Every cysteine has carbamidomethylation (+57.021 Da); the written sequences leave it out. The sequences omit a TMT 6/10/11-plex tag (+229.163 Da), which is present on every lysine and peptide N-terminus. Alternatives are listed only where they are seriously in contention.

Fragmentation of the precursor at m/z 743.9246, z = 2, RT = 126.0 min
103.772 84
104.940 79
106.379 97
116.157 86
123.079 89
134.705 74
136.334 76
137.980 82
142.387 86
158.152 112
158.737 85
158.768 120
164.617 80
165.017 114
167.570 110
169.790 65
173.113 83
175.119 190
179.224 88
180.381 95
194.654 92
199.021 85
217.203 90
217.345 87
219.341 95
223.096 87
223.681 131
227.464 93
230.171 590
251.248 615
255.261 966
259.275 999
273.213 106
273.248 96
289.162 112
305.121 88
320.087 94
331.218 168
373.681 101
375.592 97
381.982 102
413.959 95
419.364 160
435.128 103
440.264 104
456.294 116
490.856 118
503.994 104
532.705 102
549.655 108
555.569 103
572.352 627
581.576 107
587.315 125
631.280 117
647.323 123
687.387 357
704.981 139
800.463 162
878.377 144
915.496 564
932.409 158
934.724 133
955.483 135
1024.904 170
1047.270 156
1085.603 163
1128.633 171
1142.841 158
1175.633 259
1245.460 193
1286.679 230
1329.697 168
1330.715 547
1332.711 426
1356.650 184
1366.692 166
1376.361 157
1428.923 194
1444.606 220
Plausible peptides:
#1 EGATVIDIGINR (99%)
Modifications: only the fixed ones | Precursor error: -0.5 ppm | Share of listed intensity explained: 22% | Backbone bonds with an ion: 7 of 11 | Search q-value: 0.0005 | Organism: Mytilus galloprovincialis | Precursor neutral mass: 1485.835 Da | Order taken from the database: G2-V5, I8-G9
Ions assigned:
175.119 y1
230.171 intact tag
289.162 y2
331.218 a1
572.352 y5
687.387 b5
800.463 b6
915.496 b7
1085.603 b9
1128.633 y11

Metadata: The origin of the sample is Mytilus galloprovincialis. The sample: run type: fraction series; material: gills; mixed conditions: control, solvent control (acetone) and TDCPP 10 µg/L at 7 and 28 days; extract: high pH reversed-phase peptide fraction; fraction: fraction 3. Digestion was done with trypsin. MS instrument: LTQ Orbitrap Elite.